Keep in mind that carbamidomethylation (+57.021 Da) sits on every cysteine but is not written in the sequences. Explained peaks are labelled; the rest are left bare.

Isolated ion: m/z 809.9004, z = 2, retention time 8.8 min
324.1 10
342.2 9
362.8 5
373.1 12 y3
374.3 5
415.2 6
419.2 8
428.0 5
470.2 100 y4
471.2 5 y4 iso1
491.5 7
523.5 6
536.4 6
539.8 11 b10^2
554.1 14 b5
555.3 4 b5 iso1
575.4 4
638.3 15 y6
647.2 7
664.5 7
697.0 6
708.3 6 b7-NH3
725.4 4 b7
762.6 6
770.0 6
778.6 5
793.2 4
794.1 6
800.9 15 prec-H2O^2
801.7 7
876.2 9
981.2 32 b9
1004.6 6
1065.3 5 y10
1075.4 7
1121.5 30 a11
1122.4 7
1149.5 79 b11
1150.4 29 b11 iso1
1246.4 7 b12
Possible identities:
1. RGPQDGNQQPAPPEK | 0.90
PTMs: none
Precursor error: +0.2 ppm
Share of listed intensity explained: 70%
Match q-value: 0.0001
Protein: Pleckstrin homology domain-containing family O member 1 (PLEKHO1, Q53GL0)
Residues: 10-24
Taxon: Homo sapiens
Observed mass: 1617.786 Da

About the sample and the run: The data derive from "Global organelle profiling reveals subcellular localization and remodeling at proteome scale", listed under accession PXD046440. The study covers Homo sapiens and Human coronavirus OC43. Recorded for this sample: strain: HEK293; material: cells. Proteolytic enzyme: trypsin. Fragmentation was carried out by HCD, with Orbitrap Fusion Lumos as the instrument. Fragment masses are of low resolution, good to about 0.5 m/z.